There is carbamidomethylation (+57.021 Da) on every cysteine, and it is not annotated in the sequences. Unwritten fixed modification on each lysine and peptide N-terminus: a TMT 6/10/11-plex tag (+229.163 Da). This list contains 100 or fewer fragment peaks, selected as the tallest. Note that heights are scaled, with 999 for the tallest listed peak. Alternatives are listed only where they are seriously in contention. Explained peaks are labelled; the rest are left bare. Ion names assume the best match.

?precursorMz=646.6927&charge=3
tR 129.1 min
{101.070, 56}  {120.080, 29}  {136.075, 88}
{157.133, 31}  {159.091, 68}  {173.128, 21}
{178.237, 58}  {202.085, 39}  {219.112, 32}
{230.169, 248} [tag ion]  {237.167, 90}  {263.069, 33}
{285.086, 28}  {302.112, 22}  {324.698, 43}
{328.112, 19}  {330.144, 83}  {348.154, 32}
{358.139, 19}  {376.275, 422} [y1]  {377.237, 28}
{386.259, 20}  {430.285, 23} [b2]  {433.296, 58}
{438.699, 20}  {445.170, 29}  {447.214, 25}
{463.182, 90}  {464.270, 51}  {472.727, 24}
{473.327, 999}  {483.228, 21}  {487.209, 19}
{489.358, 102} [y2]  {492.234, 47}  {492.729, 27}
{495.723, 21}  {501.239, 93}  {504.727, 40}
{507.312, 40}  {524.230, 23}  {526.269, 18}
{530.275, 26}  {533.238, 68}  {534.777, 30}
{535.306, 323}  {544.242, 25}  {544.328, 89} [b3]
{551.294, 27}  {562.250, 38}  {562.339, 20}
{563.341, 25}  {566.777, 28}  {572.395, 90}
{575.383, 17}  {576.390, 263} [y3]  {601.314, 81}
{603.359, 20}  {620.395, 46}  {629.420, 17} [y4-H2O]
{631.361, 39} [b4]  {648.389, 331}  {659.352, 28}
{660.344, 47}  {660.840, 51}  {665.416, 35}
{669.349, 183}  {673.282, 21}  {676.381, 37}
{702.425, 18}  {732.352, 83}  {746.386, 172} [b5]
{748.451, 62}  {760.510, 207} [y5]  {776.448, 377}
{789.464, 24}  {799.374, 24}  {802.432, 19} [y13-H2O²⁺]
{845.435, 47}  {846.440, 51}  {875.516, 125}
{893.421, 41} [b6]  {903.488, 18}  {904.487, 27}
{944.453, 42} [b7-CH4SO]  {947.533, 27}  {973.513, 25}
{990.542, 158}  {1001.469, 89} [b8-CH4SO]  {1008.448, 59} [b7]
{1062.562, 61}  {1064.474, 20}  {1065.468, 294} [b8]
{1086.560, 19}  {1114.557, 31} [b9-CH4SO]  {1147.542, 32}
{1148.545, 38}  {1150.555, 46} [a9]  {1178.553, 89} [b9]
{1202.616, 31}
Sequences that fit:
- SLNSDM[+15.9949]DGILASLK | 99%
Mods: oxidation on M6
Elemental formula: C77[13C]8H146N18[15N]2O28S
Calculated mass: 1937.0545 Da
Precursor error: +0.9 ppm
Bond coverage: 11 of 13
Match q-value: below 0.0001
Protein match: enoyl-CoA hydratase (HADHA, A0ABI7XMS2)
Location: 647-660
Precursor neutral mass: 1937.056 Da
Order not fixed by the main ion series: S1-L2, L10-A11
Probable second peptide in the scan: DGQAMLWDLNEGK, charge 3, m/z 645.67; its peaks: y2 433.296, b3 530.275, y3 562.339, b4 601.314, y4 676.381, b5 732.352, y5 789.464, b6 845.435, y6 904.487

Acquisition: Species of origin: Felis catus. Experimental condition: material: kidney cortex. The enzyme used for digestion was trypsin. The data come from Orbitrap Fusion Lumos.